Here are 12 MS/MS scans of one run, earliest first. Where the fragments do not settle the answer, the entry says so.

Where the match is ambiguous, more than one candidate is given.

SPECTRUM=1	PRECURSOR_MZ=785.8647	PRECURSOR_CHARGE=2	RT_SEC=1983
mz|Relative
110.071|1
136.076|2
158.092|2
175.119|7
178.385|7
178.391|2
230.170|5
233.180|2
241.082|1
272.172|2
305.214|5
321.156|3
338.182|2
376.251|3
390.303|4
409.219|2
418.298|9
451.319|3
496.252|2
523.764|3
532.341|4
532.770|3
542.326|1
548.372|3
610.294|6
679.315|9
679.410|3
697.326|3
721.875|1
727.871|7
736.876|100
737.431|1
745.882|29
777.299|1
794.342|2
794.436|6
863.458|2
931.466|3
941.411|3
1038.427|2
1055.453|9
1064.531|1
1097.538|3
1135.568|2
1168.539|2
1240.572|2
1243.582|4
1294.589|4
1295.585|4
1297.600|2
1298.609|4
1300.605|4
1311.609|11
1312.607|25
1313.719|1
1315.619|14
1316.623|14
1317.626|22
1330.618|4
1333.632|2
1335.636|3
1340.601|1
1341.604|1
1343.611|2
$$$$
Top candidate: [TMTpro]-INFDS[Phospho]NSAYR
Reliability: firm, 98%
Alternative assignments: -
Share of listed intensity explained: 47%
Bond coverage: 9 of 9
Protein: Succinate--CoA ligase [ADP-forming] subunit beta, mitochondrial (Sucla2, Q9Z2I9)
Neutral mass: 1569.715 Da
Residues whose order the peaks leave open: none
Peak annotations:
* 175.119 = y1
* 338.182 = y2
* 409.219 = y3
* 496.252 = y4
* 610.294 = y5
* 777.299 = y6
* 418.298 = b1
* 532.341 = b2
* 679.410 = b3
* 794.436 = b4
* 158.092 = y1-NH3
* 321.156 = y2-NH3
* 679.315 = y6-H3PO4
* 794.342 = y7-H3PO4
* 941.411 = y8-H3PO4
* 1055.453 = y9-H3PO4
* 863.458 = b5-H3PO4
* 1064.531 = b7-H3PO4
* 1135.568 = b8-H3PO4
* 390.303 = a1
* 736.876 = precursor-H3PO4 2+
* 136.076 = immonium Y
* 305.214 = whole tag

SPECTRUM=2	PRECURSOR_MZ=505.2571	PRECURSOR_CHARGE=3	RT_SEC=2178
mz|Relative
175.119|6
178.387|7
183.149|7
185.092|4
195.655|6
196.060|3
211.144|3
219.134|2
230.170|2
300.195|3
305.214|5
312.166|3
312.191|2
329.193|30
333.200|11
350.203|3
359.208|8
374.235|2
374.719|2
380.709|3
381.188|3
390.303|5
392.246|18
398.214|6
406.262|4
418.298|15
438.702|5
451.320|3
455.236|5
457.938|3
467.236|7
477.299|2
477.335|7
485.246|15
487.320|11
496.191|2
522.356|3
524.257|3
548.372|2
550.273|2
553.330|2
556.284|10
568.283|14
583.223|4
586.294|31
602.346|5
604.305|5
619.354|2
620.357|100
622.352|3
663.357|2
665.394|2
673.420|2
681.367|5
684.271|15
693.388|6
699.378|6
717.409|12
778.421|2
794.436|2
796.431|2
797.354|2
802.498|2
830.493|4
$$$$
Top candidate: [TMTpro]-ISDPLTSS[Phospho]PGR
Reliability: firm, 98%
Alternative assignments: -
Share of listed intensity explained: 63%
Bond coverage: 8 of 10
Protein: DNA replication licensing factor MCM2 (Mcm2, P97310)
Neutral mass: 1512.749 Da
Residues whose order the peaks leave open: S2-D3, P9-G10
Peak annotations:
* 175.119 = y1
* 329.193 = y3
* 496.191 = y4
* 583.223 = y5
* 684.271 = y6
* 797.354 = y7
* 418.298 = b1
* 620.357 = b3
* 717.409 = b4
* 830.493 = b5
* 312.166 = y3-NH3
* 398.214 = y4-H3PO4
* 485.246 = y5-H3PO4
* 586.294 = y6-H3PO4
* 796.431 = y8-H3PO4
* 438.702 = y8-H2O 2+
* 487.320 = b2-H2O
* 602.346 = b3-H2O
* 390.303 = a1
* 477.335 = a2
* 802.498 = a5
* 183.149 = internal PL-CO
* 211.144 = internal PL
* 312.191 = internal PLT
* 305.214 = whole tag

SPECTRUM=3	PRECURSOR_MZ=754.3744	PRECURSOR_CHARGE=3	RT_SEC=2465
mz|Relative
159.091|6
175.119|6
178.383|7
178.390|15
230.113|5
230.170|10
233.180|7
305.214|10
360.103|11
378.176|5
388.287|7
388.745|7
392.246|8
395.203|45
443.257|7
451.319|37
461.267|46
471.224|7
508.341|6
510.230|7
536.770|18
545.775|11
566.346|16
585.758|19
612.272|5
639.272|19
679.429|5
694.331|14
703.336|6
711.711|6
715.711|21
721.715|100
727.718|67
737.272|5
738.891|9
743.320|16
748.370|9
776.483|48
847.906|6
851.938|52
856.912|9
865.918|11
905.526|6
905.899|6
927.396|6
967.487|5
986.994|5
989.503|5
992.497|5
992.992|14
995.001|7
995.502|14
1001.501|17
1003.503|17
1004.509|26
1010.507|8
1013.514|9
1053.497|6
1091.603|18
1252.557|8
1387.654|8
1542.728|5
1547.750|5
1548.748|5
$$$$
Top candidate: [TMTpro]-SS[Phospho]PERNDWEPLDK[TMTpro]
Reliability: firm, 99%
Alternative assignments: -
Share of listed intensity explained: 51%
Bond coverage: 10 of 12
Protein: Sorbin and SH3 domain-containing protein 1 (Sorbs1, Q62417)
Neutral mass: 2260.101 Da
Residues whose order the peaks leave open: P3-E4, N6-D7
Peak annotations:
* 451.319 = y1
* 566.346 = y2
* 679.429 = y3
* 776.483 = y4
* 388.745 = y4 2+
* 905.526 = y5
* 1091.603 = y6
* 738.891 = y9 2+
* 851.938 = y11 2+
* 392.246 = b1
* 471.224 = b5 2+
* 585.758 = b7 2+
* 743.320 = b9 2+
* 905.899 = b12 2+
* 461.267 = b2-H3PO4
* 536.770 = b7-H3PO4 2+
* 1387.654 = b9-H3PO4
* 694.331 = b9-H3PO4 2+
* 856.912 = b12-H3PO4 2+
* 721.715 = precursor-H3PO4 3+
* 748.370 = precursor-H2O 3+
* 612.272 = internal PERND
* 159.091 = immonium W
* 305.214 = whole tag

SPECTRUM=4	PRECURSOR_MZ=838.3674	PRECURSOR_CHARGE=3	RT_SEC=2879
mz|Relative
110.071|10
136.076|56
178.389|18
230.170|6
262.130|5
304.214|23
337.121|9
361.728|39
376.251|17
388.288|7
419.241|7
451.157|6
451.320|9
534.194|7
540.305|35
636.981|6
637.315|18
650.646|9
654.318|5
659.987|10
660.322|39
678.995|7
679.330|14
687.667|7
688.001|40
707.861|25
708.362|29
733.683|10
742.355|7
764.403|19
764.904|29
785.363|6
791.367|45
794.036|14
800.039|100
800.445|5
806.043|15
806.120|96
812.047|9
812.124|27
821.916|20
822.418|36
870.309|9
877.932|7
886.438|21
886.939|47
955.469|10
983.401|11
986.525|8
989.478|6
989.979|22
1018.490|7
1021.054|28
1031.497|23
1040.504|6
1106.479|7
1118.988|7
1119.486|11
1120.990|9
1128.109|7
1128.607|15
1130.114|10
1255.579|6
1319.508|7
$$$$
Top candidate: [Acetyl]-MYTS[Phospho]HEDIGYDLEDDRK[TMTpro]
Reliability: good, 90%
Alternative assignments: [Acetyl]-MYT[Phospho]SHEDIGYDLEDDRK[TMTpro] (speculative, 10%)
Share of listed intensity explained: 32%
Bond coverage: 10 of 16
Protein: Monocarboxylate transporter 14 (Slc16a14, Q8K1C7)
Neutral mass: 2512.080 Da
Residues whose order the peaks leave open: M1-Y2, T3-H5, G9-D11, L12-E13
Peak annotations for the first candidate:
* 451.320 = y1
* 304.214 = y2 2+
* 361.728 = y3 2+
* 419.241 = y4 2+
* 540.305 = y6 2+
* 707.861 = y9 2+
* 764.403 = y10 2+
* 821.916 = y11 2+
* 886.438 = y12 2+
* 337.121 = b2
* 877.932 = y12-NH3 2+
* 989.478 = y14-H3PO4 2+
* 110.071 = immonium H
* 136.076 = immonium Y
* 708.362 = y9 2+ M+1
* 764.904 = y10 2+ M+1
* 822.418 = y11 2+ M+1

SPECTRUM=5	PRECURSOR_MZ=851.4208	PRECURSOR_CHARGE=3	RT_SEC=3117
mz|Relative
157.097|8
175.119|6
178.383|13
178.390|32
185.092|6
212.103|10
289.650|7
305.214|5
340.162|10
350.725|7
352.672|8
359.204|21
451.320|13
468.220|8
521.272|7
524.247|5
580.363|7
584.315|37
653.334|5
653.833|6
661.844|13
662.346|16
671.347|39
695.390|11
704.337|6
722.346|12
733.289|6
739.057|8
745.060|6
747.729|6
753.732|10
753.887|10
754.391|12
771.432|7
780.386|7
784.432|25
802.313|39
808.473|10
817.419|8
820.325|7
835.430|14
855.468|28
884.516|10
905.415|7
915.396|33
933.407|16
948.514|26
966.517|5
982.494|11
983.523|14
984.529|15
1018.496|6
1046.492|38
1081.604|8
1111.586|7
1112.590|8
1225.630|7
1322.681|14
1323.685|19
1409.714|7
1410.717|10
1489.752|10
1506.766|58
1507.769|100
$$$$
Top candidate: [TMTpro]-M[Oxidation]S[Phospho]GGSLIPSPNQQALSPQPSR
Reliability: firm, 99%
Alternative assignments: -
Share of listed intensity explained: 79%
Bond coverage: 15 of 20
Protein: Mitochondrial antiviral-signaling protein (Mavs, Q8VCF0)
Neutral mass: 2551.241 Da
Residues whose order the peaks leave open: M1-G4, P17-Q18, P19-S20
Peak annotations:
* 175.119 = y1
* 359.204 = y3
* 584.315 = y5
* 671.347 = y6
* 784.432 = y7
* 855.468 = y8
* 983.523 = y9
* 1111.586 = y10
* 1225.630 = y11
* 1322.681 = y12
* 661.844 = y12 2+
* 1409.714 = y13
* 1506.766 = y14
* 753.887 = y14 2+
* 733.289 = b4
* 820.325 = b5
* 933.407 = b6
* 1046.492 = b7
* 653.334 = y6-H2O
* 1489.752 = y14-NH3
* 521.272 = b2-H3PO4
* 722.346 = b5-H3PO4
* 802.313 = b5-H2O
* 835.430 = b6-H3PO4
* 915.396 = b6-H2O
* 948.514 = b7-H3PO4
* 982.494 = b7-CH4SO
* 905.415 = a6
* 1018.496 = a7
* 157.097 = internal PS-CO
* 185.092 = internal PS
* 212.103 = internal PN
* 340.162 = internal PNQ
* 468.220 = internal PNQQ
* 524.247 = internal PSPNQ
* 305.214 = whole tag
* 662.346 = y12 2+ M+1
* 754.391 = y14 2+ M+1
* 984.529 = y9 M+1
* 1112.590 = y10 M+1
* 1323.685 = y12 M+1
* 1410.717 = y13 M+1
* 1507.769 = y14 M+1

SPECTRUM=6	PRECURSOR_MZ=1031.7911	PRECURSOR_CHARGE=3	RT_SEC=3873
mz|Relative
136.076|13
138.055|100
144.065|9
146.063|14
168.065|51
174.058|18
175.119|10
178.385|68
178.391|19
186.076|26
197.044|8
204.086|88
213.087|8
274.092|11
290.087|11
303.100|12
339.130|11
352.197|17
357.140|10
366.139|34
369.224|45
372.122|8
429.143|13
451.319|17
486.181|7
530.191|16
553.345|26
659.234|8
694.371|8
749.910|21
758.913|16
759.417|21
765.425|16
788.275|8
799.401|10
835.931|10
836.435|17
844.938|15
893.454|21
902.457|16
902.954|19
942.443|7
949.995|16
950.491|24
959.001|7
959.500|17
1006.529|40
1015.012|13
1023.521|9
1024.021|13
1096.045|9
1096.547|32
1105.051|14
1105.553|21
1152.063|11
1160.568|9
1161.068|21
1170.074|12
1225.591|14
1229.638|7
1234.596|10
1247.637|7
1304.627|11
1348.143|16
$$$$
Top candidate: [Acetyl]-MES[Phospho]GTEEYELNGDLRPGSPGSPDALPPR
Reliability: tentative, 50%
Alternative assignments: [Acetyl]-MESGTEEYELNGDLRPGS[Phospho]PGSPDALPPR (speculative, 20%); [Acetyl]-MESGTEEY[Phospho]ELNGDLRPGSPGSPDALPPR (speculative, 15%); [Acetyl]-MESGT[Phospho]EEYELNGDLRPGSPGSPDALPPR (speculative, 15%)
Protein: Ninjurin-1 (Ninj1, O70131)
Neutral mass: 3092.351 Da
Peak annotations for the first candidate:
* 175.119 = y1
* 369.224 = y3
* 553.345 = y5
* 765.425 = y7
* 1006.529 = y10
* 1247.637 = y13
* 758.913 = y15 2+
* 844.938 = y17 2+
* 174.058 = b1
* 303.100 = b2
* 352.197 = y3-NH3
* 749.910 = y15-H2O 2+
* 835.931 = y17-H2O 2+
* 893.454 = y18-NH3 2+
* 949.995 = y19-NH3 2+
* 1096.045 = y21-NH3 2+
* 1160.568 = y22-NH3 2+
* 372.122 = b3-H3PO4
* 429.143 = b4-H3PO4
* 530.191 = b5-H3PO4
* 659.234 = b6-H3PO4
* 788.275 = b7-H3PO4
* 146.063 = a1
* 357.140 = internal GSPD
* 136.076 = immonium Y
* 759.417 = y15 2+ M+1
* 836.435 = y17-H2O 2+ M+1
* 950.491 = y19-NH3 2+ M+1
* 1161.068 = y22-NH3 2+ M+1

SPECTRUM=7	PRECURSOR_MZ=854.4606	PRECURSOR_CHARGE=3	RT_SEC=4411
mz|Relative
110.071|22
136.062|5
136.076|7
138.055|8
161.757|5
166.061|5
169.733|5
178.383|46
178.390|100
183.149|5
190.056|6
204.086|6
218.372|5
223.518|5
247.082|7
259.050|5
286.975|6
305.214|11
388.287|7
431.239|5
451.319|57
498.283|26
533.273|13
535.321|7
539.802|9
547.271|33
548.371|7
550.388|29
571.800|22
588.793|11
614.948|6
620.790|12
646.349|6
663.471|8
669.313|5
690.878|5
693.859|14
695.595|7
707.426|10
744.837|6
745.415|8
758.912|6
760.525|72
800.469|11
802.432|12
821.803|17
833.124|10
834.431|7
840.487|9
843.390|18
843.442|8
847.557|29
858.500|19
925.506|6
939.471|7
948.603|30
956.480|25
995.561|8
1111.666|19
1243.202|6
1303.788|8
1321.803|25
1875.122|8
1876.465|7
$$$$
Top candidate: [TMTpro]-S[Phospho]SQGVLHM[Oxidation]PLYTSPIVK[TMTpro]
Reliability: tentative, 55%
Alternative assignments: [TMTpro]-SS[Phospho]QGVLHM[Oxidation]PLYTSPIVK[TMTpro] (tentative, 45%)
Protein: Hormone-sensitive lipase (Lipe, P54310)
Neutral mass: 2560.360 Da
Peak annotations for the first candidate:
* 451.319 = y1
* 550.388 = y2
* 663.471 = y3
* 760.525 = y4
* 847.557 = y5
* 948.603 = y6
* 1111.666 = y7
* 1321.803 = y9
* 843.390 = b5
* 956.480 = b6
* 547.271 = b7 2+
* 620.790 = b8 2+
* 669.313 = b9 2+
* 1303.788 = y9-H2O
* 646.349 = b4-H3PO4
* 745.415 = b5-H3PO4
* 858.500 = b6-H3PO4
* 995.561 = b7-H3PO4
* 498.283 = b7-H3PO4 2+
* 571.800 = b8-H3PO4 2+
* 821.803 = precursor-H3PO4 3+
* 833.124 = precursor-CH4SO 3+
* 110.071 = immonium H
* 136.076 = immonium Y
* 305.214 = whole tag

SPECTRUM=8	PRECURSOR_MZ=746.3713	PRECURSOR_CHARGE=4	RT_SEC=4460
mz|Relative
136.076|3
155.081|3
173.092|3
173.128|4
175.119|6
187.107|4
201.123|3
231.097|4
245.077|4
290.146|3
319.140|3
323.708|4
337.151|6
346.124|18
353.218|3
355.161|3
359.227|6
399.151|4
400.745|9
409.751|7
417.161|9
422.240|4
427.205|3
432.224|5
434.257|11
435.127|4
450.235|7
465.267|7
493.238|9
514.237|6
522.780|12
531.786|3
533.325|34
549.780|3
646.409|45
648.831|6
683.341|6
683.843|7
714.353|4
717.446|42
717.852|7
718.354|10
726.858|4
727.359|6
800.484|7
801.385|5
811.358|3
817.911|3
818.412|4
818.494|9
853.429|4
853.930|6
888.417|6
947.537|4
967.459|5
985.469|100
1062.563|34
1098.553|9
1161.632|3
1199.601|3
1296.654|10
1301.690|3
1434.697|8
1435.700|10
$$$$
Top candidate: [TMTpro]-EVIATEDVASLSS[Phospho]PTLPSSSLSHDR
Reliability: good, 95%
Alternative assignments: -
Share of listed intensity explained: 75%
Bond coverage: 19 of 24
Protein: LIM domain only 7 (Lmo7, A0AAQ4VMW3)
Neutral mass: 2981.456 Da
Residues whose order the peaks leave open: A9-S13, S20-L21
Peak annotations:
* 175.119 = y1
* 290.146 = y2
* 427.205 = y3
* 514.237 = y4
* 714.353 = y6
* 801.385 = y7
* 888.417 = y8
* 985.469 = y9
* 493.238 = y9 2+
* 1098.553 = y10
* 549.780 = y10 2+
* 1199.601 = y11
* 1296.654 = y12
* 648.831 = y12 2+
* 434.257 = b1
* 533.325 = b2
* 646.409 = b3
* 717.446 = b4
* 818.494 = b5
* 947.537 = b6
* 1062.563 = b7
* 1161.632 = b8
* 967.459 = y9-H2O
* 683.341 = y13-H3PO4 2+
* 726.858 = y14-H3PO4 2+
* 800.484 = b5-H2O
* 1301.690 = b10-H2O
* 155.081 = internal AT-H2O
* 173.092 = internal AT
* 173.128 = internal SL-CO
* 201.123 = internal SL
* 231.097 = internal TE
* 245.077 = internal ED
* 346.124 = internal TED
* 417.161 = internal ATED
* 683.843 = y13-H3PO4 2+ M+1
* 727.359 = y14-H3PO4 2+ M+1

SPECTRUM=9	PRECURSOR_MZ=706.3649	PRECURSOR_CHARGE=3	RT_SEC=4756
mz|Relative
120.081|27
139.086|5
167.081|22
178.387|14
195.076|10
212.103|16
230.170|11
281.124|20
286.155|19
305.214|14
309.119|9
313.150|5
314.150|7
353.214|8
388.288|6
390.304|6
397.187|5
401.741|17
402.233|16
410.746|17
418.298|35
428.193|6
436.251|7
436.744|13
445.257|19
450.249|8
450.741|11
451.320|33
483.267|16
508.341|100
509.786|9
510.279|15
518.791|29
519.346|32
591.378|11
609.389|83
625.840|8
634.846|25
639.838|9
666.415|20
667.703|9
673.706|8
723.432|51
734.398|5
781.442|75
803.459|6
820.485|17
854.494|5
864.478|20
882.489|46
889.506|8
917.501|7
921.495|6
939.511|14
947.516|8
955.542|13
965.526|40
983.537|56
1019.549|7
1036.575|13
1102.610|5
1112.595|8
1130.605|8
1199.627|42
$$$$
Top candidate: [TMTpro]-LTFDTTFS[Phospho]PNTGK[TMTpro]
Reliability: firm, 99%
Alternative assignments: -
Share of listed intensity explained: 74%
Bond coverage: 12 of 12
Protein: Non-selective voltage-gated ion channel VDAC2 (Vdac2, Q60930)
Neutral mass: 2116.073 Da
Residues whose order the peaks leave open: none
Peak annotations:
* 451.320 = y1
* 508.341 = y2
* 609.389 = y3
* 723.432 = y4
* 820.485 = y5
* 410.746 = y5 2+
* 418.298 = b1
* 519.346 = b2
* 666.415 = b3
* 781.442 = b4
* 882.489 = b5
* 983.537 = b6
* 1130.605 = b7
* 591.378 = y3-H2O
* 353.214 = y4-H2O 2+
* 803.459 = y5-NH3
* 401.741 = y5-H2O 2+
* 402.233 = y5-NH3 2+
* 889.506 = y6-H3PO4
* 445.257 = y6-H3PO4 2+
* 1036.575 = y7-H3PO4
* 518.791 = y7-H3PO4 2+
* 864.478 = b5-H2O
* 965.526 = b6-H2O
* 1112.595 = b7-H2O
* 1199.627 = b8-H3PO4
* 390.304 = a1
* 854.494 = a5
* 955.542 = a6
* 1102.610 = a7
* 673.706 = precursor-H3PO4 3+
* 212.103 = internal PN
* 313.150 = internal PNT
* 120.081 = immonium F
* 305.214 = whole tag

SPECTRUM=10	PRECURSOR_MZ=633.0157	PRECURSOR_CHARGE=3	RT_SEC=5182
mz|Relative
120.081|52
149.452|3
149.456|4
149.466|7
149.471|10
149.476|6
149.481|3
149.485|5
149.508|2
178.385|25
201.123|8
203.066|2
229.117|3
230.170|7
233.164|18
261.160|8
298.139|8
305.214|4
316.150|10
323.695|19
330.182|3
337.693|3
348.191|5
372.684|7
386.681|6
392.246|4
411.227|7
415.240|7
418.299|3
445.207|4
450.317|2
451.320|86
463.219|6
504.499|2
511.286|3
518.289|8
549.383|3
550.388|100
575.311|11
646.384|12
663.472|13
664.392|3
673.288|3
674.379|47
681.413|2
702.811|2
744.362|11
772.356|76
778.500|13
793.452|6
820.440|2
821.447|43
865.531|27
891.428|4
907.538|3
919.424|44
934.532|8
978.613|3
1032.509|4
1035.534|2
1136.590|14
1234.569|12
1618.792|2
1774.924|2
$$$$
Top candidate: [TMTpro]-SGS[Phospho]GVFISDIVK[TMTpro]
Reliability: good, 95%
Alternative assignments: -
Share of listed intensity explained: 79%
Bond coverage: 9 of 11
Protein: InaD-like protein (Patj, Q63ZW7)
Neutral mass: 1896.025 Da
Residues whose order the peaks leave open: G2-G4
Peak annotations:
* 451.320 = y1
* 550.388 = y2
* 663.472 = y3
* 778.500 = y4
* 865.531 = y5
* 978.613 = y6
* 392.246 = b1
* 673.288 = b4
* 772.356 = b5
* 919.424 = b6
* 1032.509 = b7
* 1234.569 = b9
* 518.289 = b3-H3PO4
* 575.311 = b4-H3PO4
* 674.379 = b5-H3PO4
* 821.447 = b6-H3PO4
* 934.532 = b7-H3PO4
* 1136.590 = b9-H3PO4
* 744.362 = a5
* 891.428 = a6
* 201.123 = internal IS
* 203.066 = internal SD
* 229.117 = internal DI
* 233.164 = internal FI-CO
* 261.160 = internal FI
* 298.139 = internal ISD-H2O
* 316.150 = internal ISD
* 330.182 = internal FIS-H2O
* 348.191 = internal FIS
* 463.219 = internal FISD
* 120.081 = immonium F
* 305.214 = whole tag

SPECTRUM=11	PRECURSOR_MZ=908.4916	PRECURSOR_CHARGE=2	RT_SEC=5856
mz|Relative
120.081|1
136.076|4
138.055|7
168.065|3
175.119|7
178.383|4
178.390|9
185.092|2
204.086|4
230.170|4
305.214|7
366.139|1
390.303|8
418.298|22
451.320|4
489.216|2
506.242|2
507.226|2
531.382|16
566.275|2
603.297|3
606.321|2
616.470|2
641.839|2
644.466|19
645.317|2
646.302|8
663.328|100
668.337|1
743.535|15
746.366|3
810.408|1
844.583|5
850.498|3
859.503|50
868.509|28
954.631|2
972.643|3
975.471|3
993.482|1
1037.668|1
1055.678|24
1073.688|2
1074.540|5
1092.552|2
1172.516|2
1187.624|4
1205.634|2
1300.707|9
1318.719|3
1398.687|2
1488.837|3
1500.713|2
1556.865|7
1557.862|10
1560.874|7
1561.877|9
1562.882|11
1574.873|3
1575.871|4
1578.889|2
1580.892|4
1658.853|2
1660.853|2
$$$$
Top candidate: [TMTpro]-ILIVTQT[Phospho]PPYMR
Reliability: firm, 99%
Alternative assignments: -
Share of listed intensity explained: 66%
Bond coverage: 9 of 11
Protein: La-related protein 1 (Larp1, Q6ZQ58)
Neutral mass: 1814.969 Da
Residues whose order the peaks leave open: P9-M11
Peak annotations:
* 175.119 = y1
* 566.275 = y4
* 663.328 = y5
* 1172.516 = y9
* 1398.687 = y11
* 418.298 = b1
* 531.382 = b2
* 644.466 = b3
* 743.535 = b4
* 844.583 = b5
* 972.643 = b6
* 646.302 = y5-NH3
* 746.366 = y6-H3PO4
* 975.471 = y8-H3PO4
* 1074.540 = y9-H3PO4
* 1187.624 = y10-H3PO4
* 1300.707 = y11-H3PO4
* 954.631 = b6-H2O
* 1055.678 = b7-H3PO4
* 390.303 = a1
* 616.470 = a3
* 859.503 = precursor-H3PO4 2+
* 489.216 = internal PPYM
* 136.076 = immonium Y
* 305.214 = whole tag

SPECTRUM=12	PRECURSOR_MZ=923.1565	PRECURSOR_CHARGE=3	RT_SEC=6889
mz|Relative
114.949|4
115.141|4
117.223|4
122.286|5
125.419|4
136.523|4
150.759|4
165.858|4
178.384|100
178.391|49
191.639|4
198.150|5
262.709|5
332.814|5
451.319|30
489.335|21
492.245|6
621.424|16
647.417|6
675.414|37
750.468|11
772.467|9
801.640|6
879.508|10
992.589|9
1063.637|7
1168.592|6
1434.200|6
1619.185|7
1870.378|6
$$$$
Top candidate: [TMTpro]-IAWPPPAELGGS[Phospho]GSALEEGIK[TMTpro]
Reliability: tentative, 50%
Alternative assignments: [TMTpro]-IAWPPPAELGGSGS[Phospho]ALEEGIK[TMTpro] (tentative, 40%)
Protein: LIM domain and actin-binding protein 1 (Lima1, Q9ERG0)
Neutral mass: 2766.448 Da
Peak annotations for the first candidate:
* 451.319 = y1
* 621.424 = y3
* 750.468 = y4
* 879.508 = y5
* 992.589 = y6
* 1063.637 = y7
* 489.335 = b2
* 675.414 = b3
* 772.467 = b4
* 647.417 = a3
* 492.245 = internal PPPAE

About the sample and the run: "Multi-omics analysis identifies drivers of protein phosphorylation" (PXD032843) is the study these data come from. The specimen is from Mus musculus. Urea lysis, reduction/alkylation, Lys-C/trypsin digestion, TMT16plex (heart, kidney) or TMT11plex (liver) labelling with pooled reference channel, Fe-NTA phosphopeptide enrichment; nanoLC on Orbitrap Eclipse/Lumos, SPS-MS3, FAIMS. Experimental condition: strain: Collaborative Cross strains (mixed in multiplex); material: kidney; treatment: fasted 6 hours; extract: Fe-NTA phosphopeptide enrichment; multiplexed samples: male and female mice of 58 Collaborative Cross strains plus pooled reference. Enzymatic digestion was performed using trypsin. Dissociation method: HCD.